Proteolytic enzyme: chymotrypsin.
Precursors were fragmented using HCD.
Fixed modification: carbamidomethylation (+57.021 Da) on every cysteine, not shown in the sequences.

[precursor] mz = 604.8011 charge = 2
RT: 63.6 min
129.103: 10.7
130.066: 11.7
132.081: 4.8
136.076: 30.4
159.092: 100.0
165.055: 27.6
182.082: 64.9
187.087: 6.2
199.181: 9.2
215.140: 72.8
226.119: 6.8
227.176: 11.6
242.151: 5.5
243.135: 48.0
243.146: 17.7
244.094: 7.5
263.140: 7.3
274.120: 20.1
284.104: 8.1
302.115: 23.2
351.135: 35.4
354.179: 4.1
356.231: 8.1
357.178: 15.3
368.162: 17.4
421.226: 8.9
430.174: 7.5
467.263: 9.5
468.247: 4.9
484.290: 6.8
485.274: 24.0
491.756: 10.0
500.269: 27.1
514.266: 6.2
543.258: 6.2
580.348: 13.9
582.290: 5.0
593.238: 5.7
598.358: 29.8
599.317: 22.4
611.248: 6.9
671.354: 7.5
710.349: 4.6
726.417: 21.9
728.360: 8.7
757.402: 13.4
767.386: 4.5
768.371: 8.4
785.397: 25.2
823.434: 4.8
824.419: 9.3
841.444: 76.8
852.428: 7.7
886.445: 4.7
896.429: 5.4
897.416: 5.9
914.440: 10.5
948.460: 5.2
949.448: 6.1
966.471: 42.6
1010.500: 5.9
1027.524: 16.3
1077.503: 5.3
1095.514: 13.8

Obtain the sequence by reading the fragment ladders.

Charge 2+ and m/z 604.8011 put the neutral mass of the precursor at 1207.588 Da.

y ions: C-terminus first, starting mass water plus a proton (19.018):
y1 182.082: +163.064 = Y
y2 368.162: +186.080 = W
y4 611.248: +243.086 = a gap (could be D + Q, or E + N, or G + W, in either order)
y6 852.428: +241.180 = a gap (could be K + L/I, in either order)
y7 966.471: +114.043 = N
y8 1095.514: +129.043 = E
MH+ exceeds the last y ion by 113.08, corresponding to L/I

b ions, from the N-terminus, starting at a proton (1.007):
b2 243.135: +242.128 = a gap (could be E + L/I, or K + N, in either order)
b3 357.178: +114.043 = N
b4 485.274: +128.096 = K
b5 598.358: +113.084 = L/I
b6 726.417: +128.059 = Q
b7 841.444: +115.027 = D
b8 1027.524: +186.080 = W
Whole peptide (MH+, less water) minus the last b ion: 163.06 = Y

The spectrum is assigned to LENKIQDWY, calculated mass 1207.587 Da. Caveat: nothing in these steps tells L from I.

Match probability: 99%
Interpreted peaks: 136.076 immonium Y | 159.092 immonium W | 182.082 y1 | 215.140 a2 | 242.151 internal-IQ | 243.135 b2 | 243.146 internal-NK | 244.094 internal-EN | 274.120 internal-DW-CO | 302.115 internal-DW | 356.231 internal-NKI | 357.178 b3 | 368.162 y2 | 421.226 b7++ | 430.174 internal-QDW | 467.263 b4-H2O | 468.247 b4-NH3 | 484.290 internal-NKIQ | 485.274 b4 | 514.266 b8++ | 543.258 internal-IQDW | 580.348 b5-H2O | 593.238 y4-H2O | 598.358 b5 | 611.248 y4 | 726.417 b6 | 823.434 b7-H2O | 824.419 b7-NH3 | 841.444 b7 | 852.428 y6 | 948.460 y7-H2O | 949.448 y7-NH3 | 966.471 y7 | 1010.500 b8-NH3 | 1027.524 b8 | 1077.503 y8-H2O | 1095.514 y8